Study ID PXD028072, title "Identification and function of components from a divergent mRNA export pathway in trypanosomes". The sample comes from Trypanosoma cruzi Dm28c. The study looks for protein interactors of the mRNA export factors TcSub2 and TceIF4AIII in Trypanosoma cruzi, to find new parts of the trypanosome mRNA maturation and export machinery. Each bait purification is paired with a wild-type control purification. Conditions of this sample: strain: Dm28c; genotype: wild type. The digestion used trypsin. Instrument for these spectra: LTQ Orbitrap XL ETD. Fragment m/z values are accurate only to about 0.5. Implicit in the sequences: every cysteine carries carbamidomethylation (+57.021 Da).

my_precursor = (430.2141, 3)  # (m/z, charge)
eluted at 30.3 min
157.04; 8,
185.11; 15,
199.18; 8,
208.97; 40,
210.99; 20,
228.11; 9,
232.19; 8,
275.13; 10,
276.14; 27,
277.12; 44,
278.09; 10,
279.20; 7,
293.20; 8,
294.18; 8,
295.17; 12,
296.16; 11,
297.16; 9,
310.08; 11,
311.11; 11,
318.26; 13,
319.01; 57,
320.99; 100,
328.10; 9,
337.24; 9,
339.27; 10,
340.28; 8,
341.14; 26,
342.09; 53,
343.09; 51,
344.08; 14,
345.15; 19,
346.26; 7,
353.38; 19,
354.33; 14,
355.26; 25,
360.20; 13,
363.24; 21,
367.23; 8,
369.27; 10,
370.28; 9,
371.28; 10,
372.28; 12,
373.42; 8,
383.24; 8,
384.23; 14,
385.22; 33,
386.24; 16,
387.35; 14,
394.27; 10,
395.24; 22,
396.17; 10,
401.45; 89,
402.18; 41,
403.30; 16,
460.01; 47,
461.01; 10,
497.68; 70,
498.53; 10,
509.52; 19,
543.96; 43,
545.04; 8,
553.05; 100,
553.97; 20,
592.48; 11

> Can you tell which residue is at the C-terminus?
Arginine (R)

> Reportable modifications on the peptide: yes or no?
No, none to report.

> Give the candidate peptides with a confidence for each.
SPSVSSFHDGIR
How sure: 0.98
Also possible: -

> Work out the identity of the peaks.
157.04 a2 or y1-H2O, 185.11 b2, 345.15 y3, 371.28 b4, 401.45 y11+++, 460.01 y8++ or y4, 509.52 y9++, 553.05 y10++

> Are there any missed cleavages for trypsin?
None present.

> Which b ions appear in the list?
b2 and b4.

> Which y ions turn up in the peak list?
y3, y9, y10 and y11.

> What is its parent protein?
phenylalanine--tRNA ligase (TCDM_04396, V5B123), residues 126 to 137.